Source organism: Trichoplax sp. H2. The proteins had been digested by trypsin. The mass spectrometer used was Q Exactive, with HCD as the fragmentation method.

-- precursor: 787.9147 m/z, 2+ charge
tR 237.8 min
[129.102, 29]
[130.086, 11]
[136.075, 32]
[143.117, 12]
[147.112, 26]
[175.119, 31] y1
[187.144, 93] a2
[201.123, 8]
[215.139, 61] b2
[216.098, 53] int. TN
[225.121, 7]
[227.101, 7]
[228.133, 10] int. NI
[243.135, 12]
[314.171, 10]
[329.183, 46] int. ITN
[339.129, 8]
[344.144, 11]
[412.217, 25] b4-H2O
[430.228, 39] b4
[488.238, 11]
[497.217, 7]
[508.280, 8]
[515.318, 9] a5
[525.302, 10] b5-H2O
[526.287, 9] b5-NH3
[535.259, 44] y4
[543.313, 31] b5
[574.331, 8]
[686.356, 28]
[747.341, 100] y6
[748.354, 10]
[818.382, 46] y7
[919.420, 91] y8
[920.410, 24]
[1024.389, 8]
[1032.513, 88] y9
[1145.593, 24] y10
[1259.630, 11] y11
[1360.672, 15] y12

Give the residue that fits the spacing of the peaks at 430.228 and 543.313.
Taking the difference yields 113.085, in agreement with leucine or isoleucine (L/I), residue mass 113.084.

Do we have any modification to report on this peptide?
None to report.

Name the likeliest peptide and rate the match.
#1 TITNILTAPDSSWR 99%

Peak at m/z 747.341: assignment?
Assignment for m/z 747.341: y6, i.e. the last 6 residues (PDSSWR), charge 1+.